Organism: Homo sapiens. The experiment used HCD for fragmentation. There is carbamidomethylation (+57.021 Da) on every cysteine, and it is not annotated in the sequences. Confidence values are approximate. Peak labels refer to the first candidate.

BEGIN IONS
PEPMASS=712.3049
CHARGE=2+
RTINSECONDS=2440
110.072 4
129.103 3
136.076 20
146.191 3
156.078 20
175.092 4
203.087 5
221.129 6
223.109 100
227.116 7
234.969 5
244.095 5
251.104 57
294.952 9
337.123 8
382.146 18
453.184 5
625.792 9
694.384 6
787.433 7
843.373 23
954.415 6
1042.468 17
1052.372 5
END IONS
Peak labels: 156.078 -> y_1 | 227.116 -> y_2 | 843.373 -> y_7 | 1042.468 -> y_9 | 251.104 -> b_2 | 382.146 -> b_3 | 453.184 -> b_4 | 223.109 -> a_2 | 175.092 -> internal-MA-CO | 203.087 -> internal-MA | 244.095 -> internal-DQ | 110.072 -> imm(H) | 136.076 -> imm(Y)
Best hit: SYMAQMDQELAH, probability 99%
Mass error: +3.1 ppm | Share of listed intensity explained: 81% | Backbone bonds with an ion: 6 of 11 | Protein match: Protein ecdysoneless homolog (ECD, O95905) | Taxon: Homo sapiens | Order not fixed by the main ion series: S1-Y2, M6-L10